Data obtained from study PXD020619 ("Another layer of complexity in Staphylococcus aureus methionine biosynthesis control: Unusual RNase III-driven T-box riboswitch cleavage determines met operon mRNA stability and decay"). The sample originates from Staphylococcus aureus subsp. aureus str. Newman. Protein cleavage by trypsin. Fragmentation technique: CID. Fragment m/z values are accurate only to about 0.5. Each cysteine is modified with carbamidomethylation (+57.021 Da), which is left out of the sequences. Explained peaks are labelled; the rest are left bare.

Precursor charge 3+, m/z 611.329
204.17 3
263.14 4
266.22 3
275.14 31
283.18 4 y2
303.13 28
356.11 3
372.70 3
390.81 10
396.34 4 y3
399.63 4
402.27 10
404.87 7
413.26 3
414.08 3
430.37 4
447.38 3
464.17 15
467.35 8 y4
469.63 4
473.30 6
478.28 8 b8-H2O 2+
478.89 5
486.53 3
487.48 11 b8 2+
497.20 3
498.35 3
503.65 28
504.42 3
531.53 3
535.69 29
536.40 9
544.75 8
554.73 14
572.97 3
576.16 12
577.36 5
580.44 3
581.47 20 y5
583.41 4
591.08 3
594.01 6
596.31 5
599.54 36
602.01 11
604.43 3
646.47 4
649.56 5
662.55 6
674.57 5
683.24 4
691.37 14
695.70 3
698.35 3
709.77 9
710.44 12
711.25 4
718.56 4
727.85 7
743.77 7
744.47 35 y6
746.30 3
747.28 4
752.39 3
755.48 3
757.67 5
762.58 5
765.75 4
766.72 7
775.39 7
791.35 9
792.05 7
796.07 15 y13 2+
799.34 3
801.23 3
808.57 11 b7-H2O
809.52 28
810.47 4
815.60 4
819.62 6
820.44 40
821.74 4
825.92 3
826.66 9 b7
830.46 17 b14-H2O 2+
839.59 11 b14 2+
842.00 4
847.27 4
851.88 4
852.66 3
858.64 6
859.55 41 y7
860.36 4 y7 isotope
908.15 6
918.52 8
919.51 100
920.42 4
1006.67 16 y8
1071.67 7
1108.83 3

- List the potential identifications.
  QLK[Label:13C(6)15N(2)]PFGFFDYNALQK[Label:13C(6)15N(2)]
Confidence: high
Other contenders: nothing close

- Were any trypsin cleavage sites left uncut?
  None.

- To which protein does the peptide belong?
  Capsular polysaccharide synthesis enzyme CapG (capG, A0A0H3K5M7), residues 259 to 273.

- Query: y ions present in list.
  y2, y3, y4, y5, y6, y7, y8 and y13.